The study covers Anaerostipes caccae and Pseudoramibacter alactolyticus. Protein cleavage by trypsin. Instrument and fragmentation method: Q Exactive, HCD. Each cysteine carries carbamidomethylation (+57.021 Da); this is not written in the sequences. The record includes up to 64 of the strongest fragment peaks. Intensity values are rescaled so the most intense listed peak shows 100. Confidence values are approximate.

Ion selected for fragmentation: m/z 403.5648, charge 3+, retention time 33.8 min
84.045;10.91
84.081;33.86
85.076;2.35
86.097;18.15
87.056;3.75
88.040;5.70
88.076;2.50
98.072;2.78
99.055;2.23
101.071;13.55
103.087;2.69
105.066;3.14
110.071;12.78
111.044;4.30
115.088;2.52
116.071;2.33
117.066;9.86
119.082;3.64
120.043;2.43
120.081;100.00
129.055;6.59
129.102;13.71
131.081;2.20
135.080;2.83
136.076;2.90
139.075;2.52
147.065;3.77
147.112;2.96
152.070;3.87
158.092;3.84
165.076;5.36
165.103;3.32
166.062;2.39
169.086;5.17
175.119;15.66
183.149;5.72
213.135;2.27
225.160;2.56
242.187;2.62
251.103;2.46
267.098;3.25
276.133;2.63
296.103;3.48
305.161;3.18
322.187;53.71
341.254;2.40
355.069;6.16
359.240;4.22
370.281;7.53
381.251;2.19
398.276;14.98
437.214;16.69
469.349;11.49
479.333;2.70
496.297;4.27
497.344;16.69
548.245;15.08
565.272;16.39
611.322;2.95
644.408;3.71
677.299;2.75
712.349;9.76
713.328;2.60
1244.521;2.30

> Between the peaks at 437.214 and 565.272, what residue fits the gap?
Here the gap is 128.058, a match for glutamine (Q) with its residue mass of 128.059.

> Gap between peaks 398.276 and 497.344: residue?
The gap amounts to 99.068; the matching residue is valine (V) at residue mass 99.068.

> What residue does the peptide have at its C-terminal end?
Arginine, R.

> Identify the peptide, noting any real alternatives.
KLGVVFQDFR
Chance of being right: 99%

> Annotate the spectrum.
84.045 = immonium Q-NH3 | 84.081 = immonium K-NH3 | 86.097 = immonium L/I | 88.040 = immonium D | 101.071 = immonium Q | 120.081 = immonium F | 158.092 = y1-NH3 | 175.119 = y1 | 225.160 = b2-NH3 | 242.187 = b2 | 276.133 = int(FQ) | 305.161 = y2-NH3 | 322.187 = y2 | 370.281 = a4 | 381.251 = b4-NH3 | 398.276 = b4 | 437.214 = y3 | 469.349 = a5 | 479.333 = b5-H2O | 497.344 = b5 | 548.245 = y4-NH3 | 565.272 = y4 | 644.408 = b6